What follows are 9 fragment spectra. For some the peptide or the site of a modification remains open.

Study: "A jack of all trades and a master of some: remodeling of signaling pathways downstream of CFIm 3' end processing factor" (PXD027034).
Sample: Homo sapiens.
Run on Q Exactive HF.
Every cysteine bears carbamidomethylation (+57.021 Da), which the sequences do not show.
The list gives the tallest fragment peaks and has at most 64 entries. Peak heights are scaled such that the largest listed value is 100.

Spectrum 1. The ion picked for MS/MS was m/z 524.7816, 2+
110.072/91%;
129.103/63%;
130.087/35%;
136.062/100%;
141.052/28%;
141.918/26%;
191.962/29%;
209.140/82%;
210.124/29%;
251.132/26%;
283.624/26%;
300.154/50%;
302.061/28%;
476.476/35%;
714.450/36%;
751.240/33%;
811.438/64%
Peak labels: no ion series assigned
Rank 1: unassigned

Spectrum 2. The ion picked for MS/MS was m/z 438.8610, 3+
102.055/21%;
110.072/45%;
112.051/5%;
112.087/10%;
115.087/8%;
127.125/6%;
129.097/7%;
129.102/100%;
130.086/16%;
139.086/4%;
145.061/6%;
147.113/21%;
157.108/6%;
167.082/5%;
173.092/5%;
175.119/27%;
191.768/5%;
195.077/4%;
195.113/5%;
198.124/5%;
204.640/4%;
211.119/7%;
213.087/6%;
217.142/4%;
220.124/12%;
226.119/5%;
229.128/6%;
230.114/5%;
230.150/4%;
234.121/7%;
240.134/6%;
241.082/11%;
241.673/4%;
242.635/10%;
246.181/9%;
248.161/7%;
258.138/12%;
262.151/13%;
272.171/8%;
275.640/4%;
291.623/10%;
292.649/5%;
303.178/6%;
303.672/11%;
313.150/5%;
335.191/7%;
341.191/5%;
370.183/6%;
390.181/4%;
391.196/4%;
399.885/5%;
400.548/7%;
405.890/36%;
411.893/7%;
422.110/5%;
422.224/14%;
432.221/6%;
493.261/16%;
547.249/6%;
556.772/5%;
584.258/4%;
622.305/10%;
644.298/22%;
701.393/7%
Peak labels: y1 = 147.11, y2 = 248.16, y3 = 335.19, y4 = 422.22, y5 = 493.26, y6 = 622.31, b2 = 145.06, y1-H2O = 129.10, y1-NH3 = 130.09, y2-H2O = 230.15, b4-H3PO4 = 370.18, b5-H3PO4(2+) = 234.12, imm(E) = 102.06, imm(R-NH3) = 112.09
Rank 1: SGRS[+79.9663]PQEASSTK - 90%; or S[+79.9663]GRSPQEASSTK - 10%
The fragments leave the site open.
Modified residues: phosphorylation on S4
Molecular formula: C48H84N17O24P
Theoretical neutral mass: 1313.5613 Da
Explained intensity: 37%
From protein: Protein lin-28 homolog B (LIN28B, Q6ZN17)
Protein positions: 218-229
Protein's organism: Homo sapiens

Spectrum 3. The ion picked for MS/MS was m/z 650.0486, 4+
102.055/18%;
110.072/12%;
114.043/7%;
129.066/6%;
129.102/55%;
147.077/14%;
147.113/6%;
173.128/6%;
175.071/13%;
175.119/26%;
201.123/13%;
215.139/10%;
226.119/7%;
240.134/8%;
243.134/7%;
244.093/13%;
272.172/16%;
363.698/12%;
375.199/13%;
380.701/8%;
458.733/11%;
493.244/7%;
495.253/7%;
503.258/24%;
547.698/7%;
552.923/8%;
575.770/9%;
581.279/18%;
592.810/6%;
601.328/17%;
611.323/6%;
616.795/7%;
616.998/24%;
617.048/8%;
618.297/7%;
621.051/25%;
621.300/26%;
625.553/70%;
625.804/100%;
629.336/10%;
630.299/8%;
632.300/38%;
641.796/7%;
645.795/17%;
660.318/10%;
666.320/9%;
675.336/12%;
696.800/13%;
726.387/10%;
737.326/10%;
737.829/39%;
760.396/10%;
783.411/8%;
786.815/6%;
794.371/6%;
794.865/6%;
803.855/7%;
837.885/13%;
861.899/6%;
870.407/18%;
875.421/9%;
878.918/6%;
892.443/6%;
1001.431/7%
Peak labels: y1 = 175.12, y4 = 503.26, y5 = 632.30, y6 = 760.40, y6(2+) = 380.70, y7 = 875.42, y10(2+) = 575.77, b2 = 175.07, b8(2+) = 458.73, b3-H2O = 244.09, b9-H3PO4(2+) = 493.24, b12-H3PO4(2+) = 675.34, b16-H3PO4(2+) = 870.41, a2 = 147.08, p-H3PO4(4+) = 625.55, p-NH3(4+) = 645.80, imm(E) = 102.06, imm(H) = 110.07, p-H3PO4(4+) iso1 = 625.80
Rank 1: SSSLNRRDS[+79.9663]NLHSSTDKEQAER - 65%; or SSS[+79.9663]LNRRDSNLHSSTDKEQAER - 15%
The fragments leave the site open.
From protein: MAP7 domain-containing protein 3 (MAP7D3, Q8IWC1)
Protein positions: 221-242
Protein's organism: Homo sapiens

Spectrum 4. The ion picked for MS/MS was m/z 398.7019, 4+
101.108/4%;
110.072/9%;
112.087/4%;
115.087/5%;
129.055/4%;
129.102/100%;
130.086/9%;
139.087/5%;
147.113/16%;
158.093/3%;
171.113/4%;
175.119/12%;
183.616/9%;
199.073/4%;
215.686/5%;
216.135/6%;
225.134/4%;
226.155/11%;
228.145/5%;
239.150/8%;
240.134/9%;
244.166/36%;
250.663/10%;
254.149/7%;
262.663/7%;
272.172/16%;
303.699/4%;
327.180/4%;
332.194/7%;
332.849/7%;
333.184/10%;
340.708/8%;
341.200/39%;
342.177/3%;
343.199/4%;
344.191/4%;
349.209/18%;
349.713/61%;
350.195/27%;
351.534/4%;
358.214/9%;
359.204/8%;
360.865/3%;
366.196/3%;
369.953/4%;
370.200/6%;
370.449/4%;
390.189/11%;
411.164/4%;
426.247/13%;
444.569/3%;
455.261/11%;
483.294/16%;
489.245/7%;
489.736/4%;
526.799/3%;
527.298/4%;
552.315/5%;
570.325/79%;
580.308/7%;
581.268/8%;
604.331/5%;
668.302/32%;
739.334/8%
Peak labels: no ion series assigned
Rank 1: unassigned

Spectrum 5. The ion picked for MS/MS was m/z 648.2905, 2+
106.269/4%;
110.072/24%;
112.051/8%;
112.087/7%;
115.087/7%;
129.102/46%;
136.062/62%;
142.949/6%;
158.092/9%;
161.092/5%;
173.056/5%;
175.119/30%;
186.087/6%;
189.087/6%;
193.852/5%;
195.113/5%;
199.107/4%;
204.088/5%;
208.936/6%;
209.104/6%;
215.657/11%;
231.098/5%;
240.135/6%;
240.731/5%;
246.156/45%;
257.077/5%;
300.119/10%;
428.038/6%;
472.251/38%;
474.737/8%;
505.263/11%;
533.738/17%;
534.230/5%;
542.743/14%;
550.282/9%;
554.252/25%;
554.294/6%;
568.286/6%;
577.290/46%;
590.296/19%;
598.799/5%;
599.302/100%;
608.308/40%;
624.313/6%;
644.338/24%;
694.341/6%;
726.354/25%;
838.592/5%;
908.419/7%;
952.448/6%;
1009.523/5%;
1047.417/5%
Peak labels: no ion series assigned
Rank 1: no reliable match

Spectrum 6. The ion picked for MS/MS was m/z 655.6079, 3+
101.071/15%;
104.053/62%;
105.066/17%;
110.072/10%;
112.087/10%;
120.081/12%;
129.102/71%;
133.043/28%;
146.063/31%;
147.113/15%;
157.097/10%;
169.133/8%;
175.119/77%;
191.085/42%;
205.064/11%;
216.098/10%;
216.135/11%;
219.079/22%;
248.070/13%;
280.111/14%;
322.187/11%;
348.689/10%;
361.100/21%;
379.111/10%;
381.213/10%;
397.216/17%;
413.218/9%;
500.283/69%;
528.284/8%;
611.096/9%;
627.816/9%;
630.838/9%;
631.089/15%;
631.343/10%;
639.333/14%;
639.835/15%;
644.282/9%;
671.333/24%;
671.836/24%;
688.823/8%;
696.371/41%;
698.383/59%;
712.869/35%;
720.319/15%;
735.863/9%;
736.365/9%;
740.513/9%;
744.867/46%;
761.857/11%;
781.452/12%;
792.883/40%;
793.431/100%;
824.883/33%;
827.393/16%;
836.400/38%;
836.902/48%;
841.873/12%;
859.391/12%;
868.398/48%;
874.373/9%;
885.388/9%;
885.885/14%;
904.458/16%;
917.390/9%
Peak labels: no ion series assigned
Rank 1: unidentified

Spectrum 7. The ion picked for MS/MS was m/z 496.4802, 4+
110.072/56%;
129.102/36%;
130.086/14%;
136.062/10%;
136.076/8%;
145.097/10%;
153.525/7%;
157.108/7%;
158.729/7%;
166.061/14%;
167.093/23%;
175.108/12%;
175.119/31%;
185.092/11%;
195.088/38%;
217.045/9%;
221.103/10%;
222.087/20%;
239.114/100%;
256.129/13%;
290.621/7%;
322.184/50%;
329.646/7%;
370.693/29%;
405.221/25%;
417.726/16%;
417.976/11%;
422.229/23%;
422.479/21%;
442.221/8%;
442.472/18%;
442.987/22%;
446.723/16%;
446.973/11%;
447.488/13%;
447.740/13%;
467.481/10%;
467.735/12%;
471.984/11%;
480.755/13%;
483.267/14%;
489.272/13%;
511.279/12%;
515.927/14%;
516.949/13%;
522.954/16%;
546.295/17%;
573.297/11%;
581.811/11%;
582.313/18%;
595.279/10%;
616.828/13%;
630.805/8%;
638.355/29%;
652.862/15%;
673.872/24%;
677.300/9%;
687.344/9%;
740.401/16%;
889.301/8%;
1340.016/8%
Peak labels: no ion series assigned
Rank 1: unknown

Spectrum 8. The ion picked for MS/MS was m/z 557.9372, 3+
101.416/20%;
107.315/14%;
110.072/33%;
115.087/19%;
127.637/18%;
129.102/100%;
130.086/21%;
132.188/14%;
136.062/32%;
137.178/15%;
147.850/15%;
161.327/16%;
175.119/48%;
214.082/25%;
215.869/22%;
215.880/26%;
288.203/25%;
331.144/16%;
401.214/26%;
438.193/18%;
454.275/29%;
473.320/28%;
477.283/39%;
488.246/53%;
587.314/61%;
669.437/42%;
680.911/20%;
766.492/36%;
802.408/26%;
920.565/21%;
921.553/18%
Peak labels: no ion series assigned
Rank 1: no confident match

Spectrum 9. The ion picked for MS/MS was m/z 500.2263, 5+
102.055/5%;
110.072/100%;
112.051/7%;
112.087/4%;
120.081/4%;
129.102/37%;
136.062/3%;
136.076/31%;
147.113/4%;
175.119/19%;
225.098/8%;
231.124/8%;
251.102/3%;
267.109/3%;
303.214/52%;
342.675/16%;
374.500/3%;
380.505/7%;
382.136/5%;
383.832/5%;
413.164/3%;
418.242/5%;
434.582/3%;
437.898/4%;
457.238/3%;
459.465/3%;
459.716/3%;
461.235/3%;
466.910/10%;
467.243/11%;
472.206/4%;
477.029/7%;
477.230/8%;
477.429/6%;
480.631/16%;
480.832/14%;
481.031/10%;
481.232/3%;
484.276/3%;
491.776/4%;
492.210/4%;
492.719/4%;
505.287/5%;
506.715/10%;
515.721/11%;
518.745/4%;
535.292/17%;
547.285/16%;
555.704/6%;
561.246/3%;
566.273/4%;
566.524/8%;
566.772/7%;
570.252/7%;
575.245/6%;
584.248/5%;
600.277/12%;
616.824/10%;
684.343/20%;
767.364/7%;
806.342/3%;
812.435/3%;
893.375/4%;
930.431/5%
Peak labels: y1 = 175.12, y2 = 303.21, y3 = 418.24, y4 = 547.29, y5 = 684.34, y5(2+) = 342.68, y6 = 812.44, y8(2+) = 491.78, y9(2+) = 535.29, y10(2+) = 616.82, y11(3+) = 457.24, b2 = 225.10, b9-H3PO4(2+) = 472.21, b10-H3PO4(2+) = 515.72, b10-H2O(2+) = 555.70, b11-H3PO4(2+) = 584.25, p-H3PO4(5+) = 480.63, int YS = 251.10, int HE = 267.11, int HED = 382.14, imm(E) = 102.06, imm(H) = 110.07, imm(R-NH3) = 112.09, imm(F) = 120.08, imm(Y) = 136.08, p-H3PO4(5+) iso1 = 480.83, p-H3PO4(5+) iso2 = 481.03, p-H3PO4(5+) iso3 = 481.23
Rank 1: HSGSDRSS[+79.9663]FSHYSGLKHEDKR - 35%; or HSGSDRS[+79.9663]SFSHYSGLKHEDKR - 30%; or HSGS[+79.9663]DRSSFSHYSGLKHEDKR - 20%; or HSGSDRSSFS[+79.9663]HYSGLKHEDKR - 5%
The fragments leave the site open.
From protein: SERPINE1 mRNA-binding protein 1 (SERBP1, Q8NC51)
Protein positions: 196-216
Protein's organism: Homo sapiens